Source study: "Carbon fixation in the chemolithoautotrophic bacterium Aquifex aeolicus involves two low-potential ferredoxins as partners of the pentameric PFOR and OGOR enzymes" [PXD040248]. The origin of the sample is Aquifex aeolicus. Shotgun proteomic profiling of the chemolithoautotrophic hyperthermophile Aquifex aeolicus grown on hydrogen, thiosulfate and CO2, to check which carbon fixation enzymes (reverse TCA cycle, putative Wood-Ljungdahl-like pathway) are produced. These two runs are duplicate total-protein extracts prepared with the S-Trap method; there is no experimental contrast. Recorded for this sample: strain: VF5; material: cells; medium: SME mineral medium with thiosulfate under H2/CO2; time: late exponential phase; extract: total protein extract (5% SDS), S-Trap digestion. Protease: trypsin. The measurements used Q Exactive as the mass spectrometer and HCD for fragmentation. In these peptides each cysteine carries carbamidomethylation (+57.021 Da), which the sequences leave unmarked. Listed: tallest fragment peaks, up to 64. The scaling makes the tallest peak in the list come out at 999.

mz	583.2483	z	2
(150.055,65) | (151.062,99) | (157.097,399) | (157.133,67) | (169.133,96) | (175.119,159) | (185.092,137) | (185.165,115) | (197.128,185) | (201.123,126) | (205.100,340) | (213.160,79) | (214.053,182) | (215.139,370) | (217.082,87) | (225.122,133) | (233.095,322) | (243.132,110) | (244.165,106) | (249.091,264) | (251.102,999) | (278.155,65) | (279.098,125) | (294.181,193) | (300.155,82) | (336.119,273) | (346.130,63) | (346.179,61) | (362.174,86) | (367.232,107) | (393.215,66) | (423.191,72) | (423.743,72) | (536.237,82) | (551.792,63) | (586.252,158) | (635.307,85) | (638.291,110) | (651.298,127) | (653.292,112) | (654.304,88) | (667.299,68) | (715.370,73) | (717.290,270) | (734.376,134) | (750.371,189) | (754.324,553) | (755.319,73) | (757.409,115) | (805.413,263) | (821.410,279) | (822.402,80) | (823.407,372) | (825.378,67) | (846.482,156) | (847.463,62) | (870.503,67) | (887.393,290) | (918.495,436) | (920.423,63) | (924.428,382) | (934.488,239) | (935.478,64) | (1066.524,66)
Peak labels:
- y4, 586.252
- y5, 717.290
- y7, 887.393
- b2, 279.098
- b3, 336.119
- y5-CH4SO, 653.292
- a2, 251.102
Proposed peptide: DYGLMEM(ox)YK - 95%
Modified residues: oxidation on M7
Chemical formula: C51H76N10O17S2
Calculated mass: 1164.4831 Da
Precursor error: -0.9 ppm
Matched intensity: 20%
Bonds covered: 4 of 8
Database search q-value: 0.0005
Protein match: DNA-directed RNA polymerase subunit beta (rpoB, O67762)
Organism: Aquifex aeolicus
Order not shown by the fragments: D1-Y2, E6-K9
Probable second peptide in the scan: TM(ox)LAVVEMEK/2 at m/z 583.79, with b2 249.091, b3 362.174, y4 536.237, y5 635.307, y6 734.376, y7 805.413, y8 918.495